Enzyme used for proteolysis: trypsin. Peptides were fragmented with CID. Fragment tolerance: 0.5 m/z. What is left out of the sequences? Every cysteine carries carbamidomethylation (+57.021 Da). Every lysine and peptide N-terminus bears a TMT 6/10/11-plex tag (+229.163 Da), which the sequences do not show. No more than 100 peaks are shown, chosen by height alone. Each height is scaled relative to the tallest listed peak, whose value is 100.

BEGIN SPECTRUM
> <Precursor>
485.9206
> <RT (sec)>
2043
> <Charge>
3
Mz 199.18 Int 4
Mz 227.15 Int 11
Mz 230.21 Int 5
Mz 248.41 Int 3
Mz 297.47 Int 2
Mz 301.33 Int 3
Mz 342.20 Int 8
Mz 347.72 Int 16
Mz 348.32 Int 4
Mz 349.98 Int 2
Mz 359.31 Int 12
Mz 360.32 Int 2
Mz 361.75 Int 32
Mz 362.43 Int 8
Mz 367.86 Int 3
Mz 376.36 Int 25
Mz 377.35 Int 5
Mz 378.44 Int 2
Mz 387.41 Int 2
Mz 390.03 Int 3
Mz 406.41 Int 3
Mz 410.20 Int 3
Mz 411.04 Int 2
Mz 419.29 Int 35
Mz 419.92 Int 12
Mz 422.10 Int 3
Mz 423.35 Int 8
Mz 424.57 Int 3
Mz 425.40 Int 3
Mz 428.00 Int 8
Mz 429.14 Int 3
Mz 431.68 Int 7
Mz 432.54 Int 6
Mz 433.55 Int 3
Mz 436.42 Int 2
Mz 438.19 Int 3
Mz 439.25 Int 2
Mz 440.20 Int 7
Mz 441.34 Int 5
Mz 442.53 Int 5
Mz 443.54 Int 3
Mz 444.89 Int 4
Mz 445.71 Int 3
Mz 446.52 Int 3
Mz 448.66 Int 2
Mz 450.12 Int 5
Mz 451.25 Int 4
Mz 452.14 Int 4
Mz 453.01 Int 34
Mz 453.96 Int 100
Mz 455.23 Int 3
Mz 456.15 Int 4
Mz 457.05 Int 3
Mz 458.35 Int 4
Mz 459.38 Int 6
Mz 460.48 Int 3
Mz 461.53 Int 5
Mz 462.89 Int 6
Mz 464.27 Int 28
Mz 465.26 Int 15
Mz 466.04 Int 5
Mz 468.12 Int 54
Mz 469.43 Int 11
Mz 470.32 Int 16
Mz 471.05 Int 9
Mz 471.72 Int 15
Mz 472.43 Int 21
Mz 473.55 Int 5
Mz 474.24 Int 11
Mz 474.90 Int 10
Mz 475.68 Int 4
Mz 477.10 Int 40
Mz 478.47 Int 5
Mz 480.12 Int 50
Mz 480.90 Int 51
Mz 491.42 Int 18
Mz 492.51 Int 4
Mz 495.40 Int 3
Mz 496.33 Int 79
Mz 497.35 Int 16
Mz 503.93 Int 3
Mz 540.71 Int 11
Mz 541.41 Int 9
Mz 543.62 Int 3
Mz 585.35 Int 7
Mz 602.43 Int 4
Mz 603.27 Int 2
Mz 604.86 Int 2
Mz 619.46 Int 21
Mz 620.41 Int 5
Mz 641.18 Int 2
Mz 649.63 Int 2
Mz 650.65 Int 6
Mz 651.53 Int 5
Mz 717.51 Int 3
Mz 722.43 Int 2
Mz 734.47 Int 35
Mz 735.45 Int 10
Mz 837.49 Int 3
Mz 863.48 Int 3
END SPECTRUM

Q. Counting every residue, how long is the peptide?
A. 8 residues.

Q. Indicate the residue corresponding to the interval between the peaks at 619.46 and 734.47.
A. The observed gap, 115.01, agrees with the residue mass of aspartate (D), 115.03.

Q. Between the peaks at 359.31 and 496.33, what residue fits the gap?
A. With a residue mass of 137.06, histidine (H) matches the gap of 137.02.

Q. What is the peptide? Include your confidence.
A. EHPEDQDK (99%)

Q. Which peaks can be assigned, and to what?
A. y1 at 376.36; y2 at 491.42; y3 at 619.46; y4 at 734.47; y5 at 863.48; y6^2 at 480.90; b1 at 359.31; b2 at 496.33; b4 at 722.43; b4^2 at 361.75; b5 at 837.49; b5^2 at 419.29; y5-H2O^2 at 423.35; prec-H2O^3 at 480.12; b1 13C at 360.32; y1 13C at 377.35; y2 13C at 492.51; b2 13C at 497.35; y3 13C at 620.41; y4 13C at 735.45

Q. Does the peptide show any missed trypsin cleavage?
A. It has none.

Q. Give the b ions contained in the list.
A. b1, b2, b4 and b5.

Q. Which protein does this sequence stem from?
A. Dedicator of cytokinesis protein 2 (Dock2, Q8C3J5), residues 1557 to 1564.

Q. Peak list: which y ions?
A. y1, y2, y3, y4, y5 and y6.